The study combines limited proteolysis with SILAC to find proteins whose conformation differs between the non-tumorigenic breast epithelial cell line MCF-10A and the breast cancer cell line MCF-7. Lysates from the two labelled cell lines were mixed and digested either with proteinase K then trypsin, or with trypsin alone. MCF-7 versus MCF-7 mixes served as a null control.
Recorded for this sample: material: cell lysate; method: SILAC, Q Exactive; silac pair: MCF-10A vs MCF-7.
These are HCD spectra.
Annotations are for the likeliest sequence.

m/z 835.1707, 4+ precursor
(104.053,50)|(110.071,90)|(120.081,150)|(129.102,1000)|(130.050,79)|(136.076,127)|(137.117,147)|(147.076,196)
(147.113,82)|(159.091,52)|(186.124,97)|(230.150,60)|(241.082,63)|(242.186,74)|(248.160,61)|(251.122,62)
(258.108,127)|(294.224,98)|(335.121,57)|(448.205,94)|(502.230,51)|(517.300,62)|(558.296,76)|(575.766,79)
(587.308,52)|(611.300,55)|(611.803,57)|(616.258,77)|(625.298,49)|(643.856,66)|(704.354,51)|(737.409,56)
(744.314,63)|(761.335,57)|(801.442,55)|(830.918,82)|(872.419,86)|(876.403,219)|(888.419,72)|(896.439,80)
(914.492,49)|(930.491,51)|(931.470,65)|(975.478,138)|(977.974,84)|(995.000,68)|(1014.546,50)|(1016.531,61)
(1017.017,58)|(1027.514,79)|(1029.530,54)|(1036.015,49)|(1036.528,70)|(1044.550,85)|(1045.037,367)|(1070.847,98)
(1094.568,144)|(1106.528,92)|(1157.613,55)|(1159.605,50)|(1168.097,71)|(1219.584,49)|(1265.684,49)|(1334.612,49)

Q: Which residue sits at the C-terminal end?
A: It is lysine (K).

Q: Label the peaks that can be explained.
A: 104.053 = imm M; 120.081 = imm F; 129.102 = y1-H2O; 136.076 = imm Y; 147.113 = y1; 159.091 = imm W; 230.150 = y2-H2O; 248.160 = y2; 251.122 = b4++; 502.230 = b9++; 558.296 = y4; 575.766 = b10++; 616.258 = b5; 625.298 = b11++; 737.409 = y12++; 744.314 = b7; 830.918 = precursor-NH3++++; 872.419 = b8; 914.492 = y7; 931.470 = y15++; 1016.531 = y17++; 1029.530 = y8; 1036.015 = y18-H2O++; 1036.528 = y18-NH3++; 1045.037 = y18++; 1094.568 = y19++; 1157.613 = y9; 1159.605 = y20-NH3++; 1168.097 = y20++

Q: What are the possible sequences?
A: KNEEDAGKMFVGGLSWDTSKKDLKDYFTK
ID confidence: 99%
Lower-ranked matches: none in contention
Looks chimeric with: STTKVGNIEIKDLMVGDEASELR (3+), giving 517.300 = b5; 704.354 = y6; 801.442 = b8; 876.403 = y8; 930.491 = b9; 975.478 = y9